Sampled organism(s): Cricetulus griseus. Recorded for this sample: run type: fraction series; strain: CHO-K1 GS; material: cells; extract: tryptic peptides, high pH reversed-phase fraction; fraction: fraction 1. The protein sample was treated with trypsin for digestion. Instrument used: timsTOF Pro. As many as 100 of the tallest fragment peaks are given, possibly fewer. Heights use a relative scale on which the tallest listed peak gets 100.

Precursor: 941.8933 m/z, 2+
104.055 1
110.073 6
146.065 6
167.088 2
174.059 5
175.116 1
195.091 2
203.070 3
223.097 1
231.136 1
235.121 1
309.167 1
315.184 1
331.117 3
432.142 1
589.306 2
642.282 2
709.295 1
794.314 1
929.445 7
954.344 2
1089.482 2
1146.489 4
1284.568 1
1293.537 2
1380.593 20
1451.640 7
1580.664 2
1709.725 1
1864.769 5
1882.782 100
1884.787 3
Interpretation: (ac)-MEEAPHGC(cam)PGADSAQAGR 0.99
PTMs: acetylation on the N-terminus and carbamidomethylation on C8 | Chemical formula: C74H115N25O29S2 | Matched intensity: 86% | Bond coverage: 10 of 17 | Organism: Cricetulus griseus | Residues whose order the peaks leave open: P9-D12, S13-G17
Annotation: [(104.06, "M immonium"), (110.07, "H immonium"), (146.07, "a1"), (174.06, "b1"), (175.12, "y1"), (432.14, "b3"), (589.31, "y6"), (642.28, "y13++"), (794.31, "b7"), (929.45, "y10"), (954.34, "b8"), (1089.48, "y11"), (1146.49, "y12"), (1380.59, "y14"), (1451.64, "y15"), (1580.66, "y16"), (1709.73, "y17"), (1882.78, "prec")]